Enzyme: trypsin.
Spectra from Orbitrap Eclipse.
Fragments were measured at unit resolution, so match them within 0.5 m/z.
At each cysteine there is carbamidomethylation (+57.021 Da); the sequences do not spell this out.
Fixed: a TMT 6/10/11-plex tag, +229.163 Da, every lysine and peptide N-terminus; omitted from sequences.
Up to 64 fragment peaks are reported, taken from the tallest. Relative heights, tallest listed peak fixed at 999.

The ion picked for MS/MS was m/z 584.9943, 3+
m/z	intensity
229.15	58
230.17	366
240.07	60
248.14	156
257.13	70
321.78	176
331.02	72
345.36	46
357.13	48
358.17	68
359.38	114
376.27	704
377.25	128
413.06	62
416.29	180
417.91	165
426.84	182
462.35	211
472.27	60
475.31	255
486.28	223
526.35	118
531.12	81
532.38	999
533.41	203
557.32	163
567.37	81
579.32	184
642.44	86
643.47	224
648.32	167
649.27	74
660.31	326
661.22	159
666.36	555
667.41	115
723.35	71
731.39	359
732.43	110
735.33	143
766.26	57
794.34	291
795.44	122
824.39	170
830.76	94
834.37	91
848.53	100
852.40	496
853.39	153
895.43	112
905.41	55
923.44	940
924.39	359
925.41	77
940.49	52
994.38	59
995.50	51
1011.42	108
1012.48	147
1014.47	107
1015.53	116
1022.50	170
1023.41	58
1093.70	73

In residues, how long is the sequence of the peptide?
It contains 12 residues.

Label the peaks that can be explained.
y1-H2O: 358.17
y1: 376.27
y1 isotope: 377.25
b6++: 462.35
y2: 475.31
y3: 532.38
y3 isotope: 533.41
b3: 579.32
y4-H2O: 642.44
b4-H2O: 648.32
b4-H2O isotope: 649.27
y4: 660.31
y4 isotope: 661.22
b4: 666.36
b4 isotope: 667.41
y5: 731.39
y5 isotope: 732.43
a5: 824.39
b5-H2O: 834.37
b5: 852.40
b5 isotope: 853.39
b6-H2O: 905.41
b6: 923.44
b6 isotope: 924.39
b7: 1022.50
b7 isotope: 1023.41
b8: 1093.70

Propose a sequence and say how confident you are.
- GEYSWAVAQGVK | 99%

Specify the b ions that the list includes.
b3, b4, b5, b6, b7 and b8.